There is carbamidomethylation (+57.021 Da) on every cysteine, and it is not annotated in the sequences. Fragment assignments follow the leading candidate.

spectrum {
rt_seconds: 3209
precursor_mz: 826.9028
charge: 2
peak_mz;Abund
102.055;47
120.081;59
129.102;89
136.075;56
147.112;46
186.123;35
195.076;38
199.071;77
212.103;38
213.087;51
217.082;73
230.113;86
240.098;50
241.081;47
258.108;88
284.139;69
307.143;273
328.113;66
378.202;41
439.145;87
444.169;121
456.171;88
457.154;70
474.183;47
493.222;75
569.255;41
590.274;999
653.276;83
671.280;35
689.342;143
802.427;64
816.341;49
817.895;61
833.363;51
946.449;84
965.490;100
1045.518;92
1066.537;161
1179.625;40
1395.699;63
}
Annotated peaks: 147.112 (y1 +K), 307.143 (y2 +C), 493.222 (y3 +W), 590.274 (y4 +P), 689.342 (y5 +V), 802.427 (y6 +L), 965.490 (y7 +Y), 1066.537 (y8 +T), 1179.625 (y9 +I), 1395.699 (y11 +SE), 258.108 (b2 +QE), 474.183 (b4 +SE), 129.102 (y1-H2O), 240.098 (b2-H2O), 241.081 (b2-NH3), 328.113 (b3-NH3), 456.171 (b4-H2O), 457.154 (b4-NH3), 569.255 (b5-H2O), 671.280 (b6-NH3), 833.363 (b7-H2O), 946.449 (b8-H2O), 1045.518 (b9-H2O), 230.113 (a2), 817.895 (prec-H2O(2+)), 199.071 (internal-ES-H2O), 217.082 (internal-ES), 284.139 (internal-PW), 378.202 (internal-ITY), 444.169 (internal-PWC), 102.055 (immonium E), 136.075 (immonium Y)
Assignment: QESEITYLVPWCK [0.99]
Chemical formula: C75H113N17O23S | Theoretical neutral mass: 1651.7916 Da | Cleavages seen: 10 of 12 | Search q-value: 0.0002 | Protein's organism: Homo sapiens | Neutral mass: 1651.791 Da

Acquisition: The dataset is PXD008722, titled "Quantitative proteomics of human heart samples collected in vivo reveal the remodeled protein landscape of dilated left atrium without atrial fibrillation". In terms of species, the sample is from Homo sapiens. Sample conditions: material: right atrium biopsy; clinical group: mitral valve regurgitation; fraction: 11. Enzyme: trypsin. Instrument used: Q Exactive. Fragmentation used: HCD.